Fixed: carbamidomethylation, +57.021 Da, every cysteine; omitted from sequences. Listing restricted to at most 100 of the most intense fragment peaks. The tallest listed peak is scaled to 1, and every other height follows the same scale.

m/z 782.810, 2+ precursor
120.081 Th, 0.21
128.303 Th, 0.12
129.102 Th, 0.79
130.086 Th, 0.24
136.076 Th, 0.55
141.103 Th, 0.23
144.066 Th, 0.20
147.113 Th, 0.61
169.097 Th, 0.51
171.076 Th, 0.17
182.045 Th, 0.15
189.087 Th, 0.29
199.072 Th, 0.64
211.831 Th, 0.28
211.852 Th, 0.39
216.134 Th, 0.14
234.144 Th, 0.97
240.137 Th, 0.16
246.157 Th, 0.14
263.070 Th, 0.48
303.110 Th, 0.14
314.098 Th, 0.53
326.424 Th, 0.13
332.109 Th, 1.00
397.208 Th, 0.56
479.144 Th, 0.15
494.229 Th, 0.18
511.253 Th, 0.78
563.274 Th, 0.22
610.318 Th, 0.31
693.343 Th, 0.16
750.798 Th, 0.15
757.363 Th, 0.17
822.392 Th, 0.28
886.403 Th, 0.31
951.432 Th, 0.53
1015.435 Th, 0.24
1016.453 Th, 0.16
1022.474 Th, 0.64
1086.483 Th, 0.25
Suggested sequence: DTDM[Oxidation]AEEM[Oxidation]VNYSK
Confidence in the match: 0.99
Competing matches: none
Modifications: oxidation on M4 and oxidation on M8; Share of listed intensity explained: 69%; Bonds covered: 10 of 12
Peaks accounted for:
| m/z | ion |
|---|---|
| 332.109 | b3 |
| 234.144 | y2 |
| 129.102 | y1-H2O |
| 511.253 | y4 |
| 199.072 | b2-H2O |
| 1022.474 | y9-CH4SO |
| 147.113 | y1 |
| 397.208 | y3 |
| 136.076 | imm(Y) |
| 314.098 | b3-H2O |
| 263.070 | int. DM[Oxidation] |
| 886.403 | y7 |
| 610.318 | y5 |
| 189.087 | a2 |
| 1086.483 | y9 |
| 1015.435 | y8 |
| 130.086 | y1-NH3 |
| 494.229 | y4-NH3 |
| 757.363 | y6 |
| 479.144 | b4 |
| 216.134 | y2-H2O |

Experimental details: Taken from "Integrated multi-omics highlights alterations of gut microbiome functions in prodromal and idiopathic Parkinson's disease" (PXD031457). The sample: organism: human gut metagenome; material: feces; clinical group: idiopathic REM sleep behaviour disorder. Proteolysis: trypsin. Run on Q Exactive HF.